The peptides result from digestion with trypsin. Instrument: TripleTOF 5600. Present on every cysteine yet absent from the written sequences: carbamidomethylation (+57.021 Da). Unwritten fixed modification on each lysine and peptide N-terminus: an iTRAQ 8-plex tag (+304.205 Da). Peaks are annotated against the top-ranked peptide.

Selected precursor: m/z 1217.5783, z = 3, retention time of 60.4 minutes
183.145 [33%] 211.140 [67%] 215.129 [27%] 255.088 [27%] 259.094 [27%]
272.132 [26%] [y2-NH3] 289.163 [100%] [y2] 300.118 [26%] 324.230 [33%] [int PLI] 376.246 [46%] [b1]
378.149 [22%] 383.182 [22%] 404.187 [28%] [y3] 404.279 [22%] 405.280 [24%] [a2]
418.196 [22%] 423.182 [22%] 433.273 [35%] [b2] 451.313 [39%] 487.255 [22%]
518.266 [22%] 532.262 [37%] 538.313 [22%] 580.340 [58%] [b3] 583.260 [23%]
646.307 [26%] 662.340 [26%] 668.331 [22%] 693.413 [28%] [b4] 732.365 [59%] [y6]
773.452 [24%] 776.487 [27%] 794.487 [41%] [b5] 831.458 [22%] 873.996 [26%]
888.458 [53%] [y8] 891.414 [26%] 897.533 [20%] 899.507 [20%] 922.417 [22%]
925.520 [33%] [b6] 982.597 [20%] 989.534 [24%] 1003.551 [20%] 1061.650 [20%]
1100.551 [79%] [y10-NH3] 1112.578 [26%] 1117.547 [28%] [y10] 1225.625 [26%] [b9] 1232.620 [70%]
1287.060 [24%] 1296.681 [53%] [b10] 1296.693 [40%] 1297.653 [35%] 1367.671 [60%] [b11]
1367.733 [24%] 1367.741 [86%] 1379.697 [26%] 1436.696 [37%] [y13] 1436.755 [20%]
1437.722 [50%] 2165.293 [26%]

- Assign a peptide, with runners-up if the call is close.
  * AGFLTMGENAAPLIFTEFGFDQTGVSIQDNR, confident

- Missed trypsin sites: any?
  Missed sites: 0.